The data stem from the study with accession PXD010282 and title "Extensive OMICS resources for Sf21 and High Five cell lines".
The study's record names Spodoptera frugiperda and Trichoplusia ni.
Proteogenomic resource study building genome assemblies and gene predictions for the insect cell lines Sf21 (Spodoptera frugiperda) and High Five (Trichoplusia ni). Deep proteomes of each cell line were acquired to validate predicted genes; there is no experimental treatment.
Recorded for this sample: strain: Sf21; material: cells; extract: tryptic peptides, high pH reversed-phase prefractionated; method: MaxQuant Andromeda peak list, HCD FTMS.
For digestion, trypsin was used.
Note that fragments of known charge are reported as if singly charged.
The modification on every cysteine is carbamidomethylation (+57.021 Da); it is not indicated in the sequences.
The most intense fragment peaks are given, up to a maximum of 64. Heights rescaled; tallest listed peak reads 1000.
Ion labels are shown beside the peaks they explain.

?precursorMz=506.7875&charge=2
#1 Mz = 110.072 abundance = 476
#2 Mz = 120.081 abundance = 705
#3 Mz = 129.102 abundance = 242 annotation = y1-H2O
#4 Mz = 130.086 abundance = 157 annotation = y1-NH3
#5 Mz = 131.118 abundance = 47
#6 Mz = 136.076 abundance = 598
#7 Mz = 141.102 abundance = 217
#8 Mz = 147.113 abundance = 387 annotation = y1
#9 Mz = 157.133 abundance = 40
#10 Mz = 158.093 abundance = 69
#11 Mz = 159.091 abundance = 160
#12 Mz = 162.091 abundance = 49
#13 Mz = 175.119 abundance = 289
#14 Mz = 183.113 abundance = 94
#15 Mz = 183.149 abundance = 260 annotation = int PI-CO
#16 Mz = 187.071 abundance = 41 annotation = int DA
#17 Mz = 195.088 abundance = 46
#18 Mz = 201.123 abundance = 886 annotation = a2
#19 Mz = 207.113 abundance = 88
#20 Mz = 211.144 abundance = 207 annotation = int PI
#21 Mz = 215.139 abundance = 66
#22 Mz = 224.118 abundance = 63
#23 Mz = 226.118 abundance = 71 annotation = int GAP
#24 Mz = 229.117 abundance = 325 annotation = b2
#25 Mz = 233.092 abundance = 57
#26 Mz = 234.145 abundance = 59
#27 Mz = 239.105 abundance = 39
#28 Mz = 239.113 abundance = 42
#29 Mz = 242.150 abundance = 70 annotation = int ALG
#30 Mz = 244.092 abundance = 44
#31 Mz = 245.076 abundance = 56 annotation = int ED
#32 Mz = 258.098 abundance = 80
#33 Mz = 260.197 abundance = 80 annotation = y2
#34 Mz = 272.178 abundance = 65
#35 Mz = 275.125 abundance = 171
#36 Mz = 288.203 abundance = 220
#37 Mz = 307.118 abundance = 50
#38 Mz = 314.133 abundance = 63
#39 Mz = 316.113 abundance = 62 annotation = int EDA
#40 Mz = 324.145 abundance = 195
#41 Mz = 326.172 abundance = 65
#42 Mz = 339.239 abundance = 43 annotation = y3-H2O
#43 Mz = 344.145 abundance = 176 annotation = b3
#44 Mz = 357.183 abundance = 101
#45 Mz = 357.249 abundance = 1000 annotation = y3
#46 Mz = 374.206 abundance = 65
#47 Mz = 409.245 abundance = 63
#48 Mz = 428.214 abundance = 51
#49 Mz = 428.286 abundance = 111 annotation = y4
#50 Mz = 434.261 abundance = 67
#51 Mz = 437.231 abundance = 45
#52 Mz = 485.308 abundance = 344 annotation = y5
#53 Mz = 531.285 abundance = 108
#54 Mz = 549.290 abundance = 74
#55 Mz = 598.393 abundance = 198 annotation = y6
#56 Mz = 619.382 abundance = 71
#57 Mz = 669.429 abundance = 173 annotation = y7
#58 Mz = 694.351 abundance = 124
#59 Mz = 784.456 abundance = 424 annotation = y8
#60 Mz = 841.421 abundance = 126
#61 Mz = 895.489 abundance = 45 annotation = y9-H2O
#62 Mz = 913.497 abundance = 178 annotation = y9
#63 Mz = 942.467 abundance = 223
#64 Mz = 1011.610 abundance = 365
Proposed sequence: VEDALGAPIK [very strong, 99%]
PTMs: none; Molecular formula: C45H77N11O15; Matched intensity: 50%; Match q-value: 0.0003; Observed mass: 1011.560 Da; Order not fixed by the main ion series: none